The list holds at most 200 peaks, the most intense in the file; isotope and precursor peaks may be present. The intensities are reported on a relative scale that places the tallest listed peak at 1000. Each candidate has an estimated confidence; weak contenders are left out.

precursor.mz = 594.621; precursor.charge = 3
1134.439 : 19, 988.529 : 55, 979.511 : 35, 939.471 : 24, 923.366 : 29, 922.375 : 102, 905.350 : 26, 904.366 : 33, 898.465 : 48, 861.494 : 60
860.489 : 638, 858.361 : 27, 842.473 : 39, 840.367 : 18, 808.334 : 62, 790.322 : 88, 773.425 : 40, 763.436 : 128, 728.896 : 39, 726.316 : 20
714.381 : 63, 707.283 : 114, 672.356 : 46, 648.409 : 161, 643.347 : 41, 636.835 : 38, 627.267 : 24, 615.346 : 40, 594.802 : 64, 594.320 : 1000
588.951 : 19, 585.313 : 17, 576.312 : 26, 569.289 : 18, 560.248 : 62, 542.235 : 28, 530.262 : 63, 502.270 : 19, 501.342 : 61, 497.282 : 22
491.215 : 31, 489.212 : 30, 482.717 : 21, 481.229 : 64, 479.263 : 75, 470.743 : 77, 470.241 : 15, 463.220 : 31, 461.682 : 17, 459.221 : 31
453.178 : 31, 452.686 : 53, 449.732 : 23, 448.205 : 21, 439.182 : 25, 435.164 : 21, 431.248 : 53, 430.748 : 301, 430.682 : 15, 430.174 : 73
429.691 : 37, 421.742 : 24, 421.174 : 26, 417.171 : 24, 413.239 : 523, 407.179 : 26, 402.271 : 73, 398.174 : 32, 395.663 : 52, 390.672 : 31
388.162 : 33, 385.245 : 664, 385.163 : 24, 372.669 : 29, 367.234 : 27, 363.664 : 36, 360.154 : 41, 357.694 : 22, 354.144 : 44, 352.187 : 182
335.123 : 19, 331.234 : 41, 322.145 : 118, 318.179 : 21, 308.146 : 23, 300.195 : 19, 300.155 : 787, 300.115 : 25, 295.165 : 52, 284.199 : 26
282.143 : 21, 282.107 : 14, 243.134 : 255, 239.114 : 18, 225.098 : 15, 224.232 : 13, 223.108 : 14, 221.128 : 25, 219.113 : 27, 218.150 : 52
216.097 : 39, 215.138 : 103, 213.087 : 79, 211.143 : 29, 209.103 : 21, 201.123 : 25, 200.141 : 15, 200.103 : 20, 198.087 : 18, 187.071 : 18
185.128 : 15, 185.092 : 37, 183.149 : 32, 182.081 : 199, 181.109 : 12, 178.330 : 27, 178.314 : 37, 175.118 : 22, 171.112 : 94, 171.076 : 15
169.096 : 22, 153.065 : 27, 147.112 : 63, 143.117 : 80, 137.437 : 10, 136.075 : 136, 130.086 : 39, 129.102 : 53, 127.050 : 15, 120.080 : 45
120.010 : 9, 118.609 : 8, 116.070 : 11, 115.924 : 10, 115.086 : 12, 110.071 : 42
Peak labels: 147.11: y1 +K | 218.15: y2 +A | 331.23: y3 +L | 402.27: y4 +A | 501.34: y5 +V | 648.41: y6 +F | 763.44: y7 +D | 860.49: y8 +P | 430.75: y8^2 | 388.16: b3 +YSH | 489.21: b4 +T | 560.25: b5 +A | 707.28: b6 +M[Oxidation] | 354.14: b6^2 | 808.33: b7 +T | 922.38: b8 +N | 726.32: b13^2 | 129.10: y1-18 | 130.09: y1-17 | 200.14: y2-18 | 201.12: y2-17 | 385.25: y4-17 | 842.47: y8-18 | 421.74: y8-18^2 | 542.24: b5-18 | 790.32: b7-18 | 395.66: b7-18^2 | 904.37: b8-18 | 905.35: b8-17 | 452.69: b8-18^2 | 453.18: b8-17^2 | 223.11: a2 | 588.95: p-17^3 | 143.12: internal VA-28 | 171.11: internal VA | 185.09: internal PD-28 | 185.13: internal AL | 198.09: internal TN-18 | 213.09: internal PD | 216.10: internal TN | 225.10: internal SH | 239.11: internal HT | 284.20: internal VAL | 318.18: internal FVA | 360.15: internal PDF | 421.17: internal TAM[Oxidation]T | 530.26: internal PDFVA | 643.35: internal PDFVAL | 110.07: H immonium | 120.08: F immonium | 136.08: Y immonium | 431.25: y8^2 iso1 | 861.49: y8 iso1
Candidates: {"YSHTAM[Oxidation]TNPDFVALAK": "secure, 99%"}
PTMs: oxidation on M6 | Elemental formula: C79H120N20O25S | Calculated mass: 1780.8454 Da | Backbone bonds with an ion: 13 of 15 | Protein match: Acetolactate synthase (FGENESH: predicted gene_7.528, A0A0K3CI38) | Species: Rhodotorula toruloides | Observed mass: 1780.841 Da

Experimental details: Species listed for the study: Yarrowia lipolytica and Rhodotorula toruloides. Conditions of this sample: strain: IFO0880; material: cells; method: label-free data-dependent acquisition, Orbitrap Fusion Lumos. Digestion: trypsin. The fragmentation method was HCD.